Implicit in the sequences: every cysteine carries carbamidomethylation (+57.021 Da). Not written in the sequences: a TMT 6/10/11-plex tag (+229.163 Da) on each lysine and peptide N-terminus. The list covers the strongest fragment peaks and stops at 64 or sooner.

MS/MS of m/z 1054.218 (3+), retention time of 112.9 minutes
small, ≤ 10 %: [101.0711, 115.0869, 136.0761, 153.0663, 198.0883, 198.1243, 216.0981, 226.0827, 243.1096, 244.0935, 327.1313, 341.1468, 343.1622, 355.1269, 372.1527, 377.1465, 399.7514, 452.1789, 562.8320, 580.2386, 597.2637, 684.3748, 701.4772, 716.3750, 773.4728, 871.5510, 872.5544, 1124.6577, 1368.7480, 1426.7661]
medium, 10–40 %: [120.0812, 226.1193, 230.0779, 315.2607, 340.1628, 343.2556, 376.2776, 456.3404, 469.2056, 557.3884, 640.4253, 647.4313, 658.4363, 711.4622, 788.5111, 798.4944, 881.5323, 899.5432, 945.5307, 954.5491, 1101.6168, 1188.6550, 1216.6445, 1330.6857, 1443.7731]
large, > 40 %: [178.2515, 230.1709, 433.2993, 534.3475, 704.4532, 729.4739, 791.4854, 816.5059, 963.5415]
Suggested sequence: ILTTASM[Oxidation]PQNEQSAINDFYSGLTGK - 99%
Modifications: oxidation on M7 | Molecular formula: C132[13C]8H224N32[15N]2O46S | Cleavages seen: 19 of 24 | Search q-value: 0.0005 | Protein: DEAD/DEAH box helicase domain protein (Dhaf_0631, B8FV51) | Position in protein: 371-395 | Protein's organism: Desulfitobacterium hafniense | Stretches of unproven order: P8-Q9, N10-A14
Interpreted peaks: Q immonium 101.07; F immonium 120.08; Y immonium 136.08; internal QS-18 198.09; internal PQ-28 198.12; internal QS 216.10; internal NE-18 226.08; internal PQ 226.12; internal ND 230.08; whole tag 230.17; internal QN 243.11; internal NE 244.09; a1 315.26; internal PQN 340.16; internal IND 343.16; b1 343.26; internal QNE 372.15; y1 376.28; internal NDF 377.15; y2 433.30; b2 456.34; internal PQNE 469.21; y3 534.35; b3 557.39; internal PQNEQ 597.26; b4-18 640.43; y4 647.43; b4 658.44; a5 701.48; y5 704.45; b5-18 711.46; b5 729.47; y6-18 773.47; a6 788.51; y6 791.49; b6-18 798.49; b6 816.51; b7-64 899.54; b7-18 945.53; y7 954.55; b7 963.54; y8 1101.62; b9-64 1124.66; b9 1188.66; y9 1216.64; y10 1330.69; y11 1443.77

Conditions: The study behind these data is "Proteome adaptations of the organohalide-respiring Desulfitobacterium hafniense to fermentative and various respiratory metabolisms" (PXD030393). Sample: Desulfitobacterium hafniense DCB-2. Sample conditions: strain: DCB-2; material: cells; extract: OFF-Gel peptide fraction; fraction: 02. The proteins were cleaved with trypsin. Tandem mass spectra were obtained on Orbitrap Fusion Lumos by means of HCD fragmentation.